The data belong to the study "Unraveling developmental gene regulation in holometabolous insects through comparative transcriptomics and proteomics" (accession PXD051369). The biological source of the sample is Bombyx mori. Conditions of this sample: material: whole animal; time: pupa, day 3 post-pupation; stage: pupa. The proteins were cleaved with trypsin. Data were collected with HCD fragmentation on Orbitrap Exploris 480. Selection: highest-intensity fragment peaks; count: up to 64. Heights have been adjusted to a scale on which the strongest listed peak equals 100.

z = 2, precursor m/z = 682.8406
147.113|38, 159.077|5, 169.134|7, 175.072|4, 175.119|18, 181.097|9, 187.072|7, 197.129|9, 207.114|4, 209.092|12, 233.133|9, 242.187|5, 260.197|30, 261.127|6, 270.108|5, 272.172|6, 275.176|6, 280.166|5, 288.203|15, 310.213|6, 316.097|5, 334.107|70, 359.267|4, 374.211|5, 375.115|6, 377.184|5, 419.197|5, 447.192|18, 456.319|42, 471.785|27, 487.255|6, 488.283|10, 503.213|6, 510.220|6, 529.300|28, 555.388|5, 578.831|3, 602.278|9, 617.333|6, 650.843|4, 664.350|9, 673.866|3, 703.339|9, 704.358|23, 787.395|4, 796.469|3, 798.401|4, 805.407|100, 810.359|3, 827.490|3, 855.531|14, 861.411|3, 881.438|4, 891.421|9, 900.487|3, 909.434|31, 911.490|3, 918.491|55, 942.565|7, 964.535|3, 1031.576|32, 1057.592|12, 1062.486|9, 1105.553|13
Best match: DAM[+15.9949]LITSEAEIR
Confidence: 0.99
Other candidates: none
PTMs: oxidation on M3; Molecular formula: C56H97N15O22S; Precursor mass error: +1.0 ppm; Matched intensity: 48%; Cleavages seen: 9 of 11; Observed mass: 1363.667 Da
What each peak is: y1 175.119, y2 288.203, y4 488.283, y5 617.333, y6 704.358, y7 805.407, y8 918.491, y9 1031.576, b2 187.072, b3 334.107, b4 447.192, y7-H2O 787.395, y8-H2O 900.487, b3-CH4SO 270.108, b3-H2O 316.097, a2 159.077, a4 419.197, p-CH4SO 2+ 650.843, int(M[+15.9949]L-CO) 233.133, int(M[+15.9949]L) 261.127, int(M[+15.9949]LI) 374.211